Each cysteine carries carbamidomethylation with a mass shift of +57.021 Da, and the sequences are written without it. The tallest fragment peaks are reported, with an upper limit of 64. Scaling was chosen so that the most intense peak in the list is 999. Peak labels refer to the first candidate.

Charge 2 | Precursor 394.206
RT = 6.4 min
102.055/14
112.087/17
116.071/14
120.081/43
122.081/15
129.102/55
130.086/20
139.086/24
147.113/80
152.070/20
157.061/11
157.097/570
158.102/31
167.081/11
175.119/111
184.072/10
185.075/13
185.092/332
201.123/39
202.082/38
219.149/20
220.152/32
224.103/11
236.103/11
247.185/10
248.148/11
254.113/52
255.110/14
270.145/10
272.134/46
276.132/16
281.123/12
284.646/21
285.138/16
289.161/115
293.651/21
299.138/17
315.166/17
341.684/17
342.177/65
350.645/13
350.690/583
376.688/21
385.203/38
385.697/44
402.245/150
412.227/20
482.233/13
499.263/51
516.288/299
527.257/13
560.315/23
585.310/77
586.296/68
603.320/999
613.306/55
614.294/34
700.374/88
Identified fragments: 175.119 is y1, 289.161 is y2, 402.245 is y3, 516.288 is y4, 603.320 is y5, 700.374 is y6, 350.690 is y6++, 185.092 is b2, 272.134 is y2-NH3, 499.263 is y4-NH3, 585.310 is y5-H2O, 586.296 is y5-NH3, 293.651 is y5-NH3++, 341.684 is y6-H2O++, 342.177 is y6-NH3++, 167.081 is b2-H2O, 254.113 is b3-H2O, 157.097 is a2, 385.203 is precursor-H2O++, 385.697 is precursor-NH3++, 184.072 is SN-H2O internal, 202.082 is SN internal, 315.166 is SNL internal, 112.087 is imm R-NH3, 158.102 is a2 13C
Proposed peptides: {"SPSNLNR": 0.99}
Explained intensity: 84%
Backbone bonds with an ion: 6 of 6
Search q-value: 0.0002
Protein match: STI1 domain-containing protein (AXG93_2953s1090, A0A176WLB3)
Location: 310-316
Precursor neutral mass: 786.397 Da
Residues the ladder does not order: none

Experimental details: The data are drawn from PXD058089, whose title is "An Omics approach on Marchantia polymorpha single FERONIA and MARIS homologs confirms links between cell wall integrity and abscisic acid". The material is from Marchantia polymorpha. Sample conditions: run type: fraction series; material: thallus with rhizoids; pooled conditions: Tak-1, Tak-2, Mpfer-1, Mpmri-1; extract: strong cation exchange fractionation; fraction: SCX fraction 6. Protein cleavage by trypsin. MS instrument: Q Exactive Plus | fragmentation: HCD.